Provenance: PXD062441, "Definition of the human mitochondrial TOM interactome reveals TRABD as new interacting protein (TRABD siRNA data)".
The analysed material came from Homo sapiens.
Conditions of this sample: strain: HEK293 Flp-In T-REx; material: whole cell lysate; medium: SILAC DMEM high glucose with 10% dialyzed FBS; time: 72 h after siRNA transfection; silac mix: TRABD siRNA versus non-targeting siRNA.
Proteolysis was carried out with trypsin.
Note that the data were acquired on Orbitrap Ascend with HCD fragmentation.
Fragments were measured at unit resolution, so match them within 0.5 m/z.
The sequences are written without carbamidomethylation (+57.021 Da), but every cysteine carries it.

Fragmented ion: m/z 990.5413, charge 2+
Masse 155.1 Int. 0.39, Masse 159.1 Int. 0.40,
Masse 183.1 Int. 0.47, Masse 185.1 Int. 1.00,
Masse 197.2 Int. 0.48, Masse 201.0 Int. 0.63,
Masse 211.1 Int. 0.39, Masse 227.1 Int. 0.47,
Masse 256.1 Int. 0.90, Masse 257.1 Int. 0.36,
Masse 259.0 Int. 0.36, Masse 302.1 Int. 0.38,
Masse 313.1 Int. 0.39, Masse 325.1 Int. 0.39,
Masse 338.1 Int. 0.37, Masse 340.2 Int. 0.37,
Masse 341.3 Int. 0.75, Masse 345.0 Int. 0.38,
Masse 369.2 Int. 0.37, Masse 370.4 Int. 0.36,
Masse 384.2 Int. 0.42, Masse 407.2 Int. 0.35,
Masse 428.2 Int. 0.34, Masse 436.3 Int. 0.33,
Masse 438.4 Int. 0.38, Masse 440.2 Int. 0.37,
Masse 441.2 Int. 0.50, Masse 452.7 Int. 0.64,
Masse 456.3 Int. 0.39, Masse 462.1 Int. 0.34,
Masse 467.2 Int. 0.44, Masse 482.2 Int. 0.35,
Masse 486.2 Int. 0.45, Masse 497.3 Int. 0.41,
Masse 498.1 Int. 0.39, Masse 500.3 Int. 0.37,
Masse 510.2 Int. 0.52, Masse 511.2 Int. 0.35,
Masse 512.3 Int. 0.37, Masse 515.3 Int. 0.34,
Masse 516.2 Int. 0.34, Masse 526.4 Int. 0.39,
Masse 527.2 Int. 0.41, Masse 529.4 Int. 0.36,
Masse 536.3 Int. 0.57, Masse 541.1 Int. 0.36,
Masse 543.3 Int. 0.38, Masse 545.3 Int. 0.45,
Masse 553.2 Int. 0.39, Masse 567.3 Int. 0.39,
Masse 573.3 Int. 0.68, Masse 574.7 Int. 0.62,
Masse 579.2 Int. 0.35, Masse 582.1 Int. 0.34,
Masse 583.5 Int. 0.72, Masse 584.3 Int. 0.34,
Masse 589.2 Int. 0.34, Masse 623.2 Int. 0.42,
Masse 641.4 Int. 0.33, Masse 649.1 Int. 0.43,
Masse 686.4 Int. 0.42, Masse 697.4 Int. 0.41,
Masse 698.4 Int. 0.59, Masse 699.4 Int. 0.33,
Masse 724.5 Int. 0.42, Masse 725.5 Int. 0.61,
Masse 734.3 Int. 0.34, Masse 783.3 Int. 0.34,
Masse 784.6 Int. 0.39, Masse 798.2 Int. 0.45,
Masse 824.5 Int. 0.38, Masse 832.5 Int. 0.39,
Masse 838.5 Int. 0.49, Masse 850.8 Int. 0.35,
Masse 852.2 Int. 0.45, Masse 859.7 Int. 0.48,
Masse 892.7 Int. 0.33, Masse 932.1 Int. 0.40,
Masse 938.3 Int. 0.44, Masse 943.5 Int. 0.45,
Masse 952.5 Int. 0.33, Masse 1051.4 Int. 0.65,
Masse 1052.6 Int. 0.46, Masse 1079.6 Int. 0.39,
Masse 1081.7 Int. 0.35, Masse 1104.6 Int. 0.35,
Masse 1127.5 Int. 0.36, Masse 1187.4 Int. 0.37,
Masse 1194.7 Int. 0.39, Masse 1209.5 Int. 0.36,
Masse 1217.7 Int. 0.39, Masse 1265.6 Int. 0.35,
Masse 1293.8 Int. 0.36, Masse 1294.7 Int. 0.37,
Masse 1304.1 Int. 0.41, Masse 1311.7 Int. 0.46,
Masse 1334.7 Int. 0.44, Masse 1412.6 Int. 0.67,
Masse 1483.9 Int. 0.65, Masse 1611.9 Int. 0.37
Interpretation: IAALQAFADQLIAAGHYAK[Label:13C(6)15N(2)]
P(correct): 0.99
Elemental formula: C85[13C]6H142N22[15N]2O25; Error: -2.0 ppm; Share of listed intensity explained: 20%; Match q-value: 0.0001; From protein: Spectrin alpha chain, non-erythrocytic 1 (SPTAN1, Q13813); Protein positions: 1501-1519; Neutral mass: 1979.068 Da
Marked peaks:
* 155.1 = y1
* 185.1 = b2
* 256.1 = b3
* 369.2 = b4
* 497.3 = b5
* 526.4 = y4
* 583.5 = y5
* 584.3 = y5 iso1
* 697.4 = b7-H2O
* 725.5 = y7
* 838.5 = y8
* 1079.6 = y10
* 1194.7 = y11
* 1265.6 = y12
* 1412.6 = y13
* 1483.9 = y14
* 1611.9 = y15